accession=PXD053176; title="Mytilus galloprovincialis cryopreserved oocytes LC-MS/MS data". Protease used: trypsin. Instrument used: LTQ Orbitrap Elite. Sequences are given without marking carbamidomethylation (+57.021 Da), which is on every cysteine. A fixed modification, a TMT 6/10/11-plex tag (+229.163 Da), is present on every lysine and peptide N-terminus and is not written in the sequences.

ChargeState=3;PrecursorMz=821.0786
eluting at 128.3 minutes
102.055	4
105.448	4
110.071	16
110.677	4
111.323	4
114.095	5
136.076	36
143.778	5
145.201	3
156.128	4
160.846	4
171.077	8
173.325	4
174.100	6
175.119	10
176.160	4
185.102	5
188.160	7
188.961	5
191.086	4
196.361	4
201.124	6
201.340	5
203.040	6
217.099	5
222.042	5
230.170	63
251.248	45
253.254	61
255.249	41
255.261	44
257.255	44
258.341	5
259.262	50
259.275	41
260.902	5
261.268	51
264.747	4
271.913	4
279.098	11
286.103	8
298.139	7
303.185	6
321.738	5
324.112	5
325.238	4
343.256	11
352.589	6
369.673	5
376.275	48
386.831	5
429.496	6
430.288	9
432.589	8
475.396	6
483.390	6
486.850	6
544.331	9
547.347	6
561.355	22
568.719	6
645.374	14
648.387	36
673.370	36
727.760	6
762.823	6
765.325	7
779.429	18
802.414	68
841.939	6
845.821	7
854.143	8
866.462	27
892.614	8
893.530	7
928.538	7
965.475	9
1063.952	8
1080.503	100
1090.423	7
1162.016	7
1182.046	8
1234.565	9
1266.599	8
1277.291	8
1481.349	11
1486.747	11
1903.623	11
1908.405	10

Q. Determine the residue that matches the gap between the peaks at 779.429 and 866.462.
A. A residue mass of 87.032, that of serine (S), matches the observed gap of 87.033.

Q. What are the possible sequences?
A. LSNEEYDVSTDISMSGQK, confident, 99%

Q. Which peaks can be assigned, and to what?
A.
immonium E: 102.06
immonium Y: 136.08
whole tag: 230.17
b1: 343.26
y1: 376.28
b2: 430.29
b3: 544.33
y3: 561.36
a4: 645.37
y4: 648.39
b4: 673.37
y5: 779.43
b5: 802.41
y6: 866.46
b6: 965.48
b7: 1080.50
b9: 1266.60

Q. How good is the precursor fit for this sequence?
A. The expected m/z is 821.0771, making the error +1.8 ppm.